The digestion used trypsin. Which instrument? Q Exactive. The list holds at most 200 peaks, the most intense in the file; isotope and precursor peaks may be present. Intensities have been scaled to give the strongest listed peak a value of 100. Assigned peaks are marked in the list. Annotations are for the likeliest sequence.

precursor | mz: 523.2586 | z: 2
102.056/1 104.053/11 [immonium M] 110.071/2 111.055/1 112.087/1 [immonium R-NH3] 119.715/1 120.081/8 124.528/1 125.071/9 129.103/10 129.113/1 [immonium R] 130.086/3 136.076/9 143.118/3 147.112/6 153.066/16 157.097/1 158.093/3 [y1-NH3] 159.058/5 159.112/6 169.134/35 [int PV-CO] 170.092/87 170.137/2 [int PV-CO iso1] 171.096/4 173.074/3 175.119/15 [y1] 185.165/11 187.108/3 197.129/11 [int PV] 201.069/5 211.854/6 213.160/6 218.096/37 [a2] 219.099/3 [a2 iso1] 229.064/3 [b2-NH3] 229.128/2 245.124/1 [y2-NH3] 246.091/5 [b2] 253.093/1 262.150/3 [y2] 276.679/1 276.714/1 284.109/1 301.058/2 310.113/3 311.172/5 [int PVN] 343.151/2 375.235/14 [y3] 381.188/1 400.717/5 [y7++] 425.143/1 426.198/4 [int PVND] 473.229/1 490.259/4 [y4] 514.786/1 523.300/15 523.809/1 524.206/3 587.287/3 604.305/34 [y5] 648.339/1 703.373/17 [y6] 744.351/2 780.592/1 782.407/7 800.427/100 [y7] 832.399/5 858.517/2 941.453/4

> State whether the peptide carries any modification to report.
Modifications to report: none.

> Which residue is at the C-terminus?
R, arginine.

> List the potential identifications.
{"NMPVNDLSR": "99%"}

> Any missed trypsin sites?
None.